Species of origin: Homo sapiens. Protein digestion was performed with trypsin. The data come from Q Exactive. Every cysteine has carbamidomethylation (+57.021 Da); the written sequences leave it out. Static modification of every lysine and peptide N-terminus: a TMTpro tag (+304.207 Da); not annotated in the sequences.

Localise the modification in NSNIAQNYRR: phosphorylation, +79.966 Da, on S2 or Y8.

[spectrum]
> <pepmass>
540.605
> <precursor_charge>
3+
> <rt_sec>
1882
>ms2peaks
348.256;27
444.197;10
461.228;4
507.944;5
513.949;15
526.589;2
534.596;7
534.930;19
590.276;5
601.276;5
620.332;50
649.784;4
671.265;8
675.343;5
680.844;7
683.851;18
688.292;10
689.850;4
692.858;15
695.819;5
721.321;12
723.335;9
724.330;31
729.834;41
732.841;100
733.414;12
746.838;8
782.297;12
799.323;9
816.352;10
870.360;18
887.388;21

It sits on Y8: NSNIAQNY[Phospho]RR. Placement on Y8 fits b3 at 620.332, b4 at 733.414 and y6 at 887.388; placement on S2 does not.

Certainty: confident
Explained peaks: {"y6²⁺": 444.197, "precursor-H3PO4³⁺": 507.944, "precursor-H2O³⁺": 534.596, "precursor-NH3³⁺": 534.930, "y9²⁺": 601.276, "b3": 620.332, "y4-NH3": 671.265, "y4": 688.292, "b4": 733.414, "y5-NH3": 799.323, "y5": 816.352, "y6-NH3": 870.360, "y6": 887.388}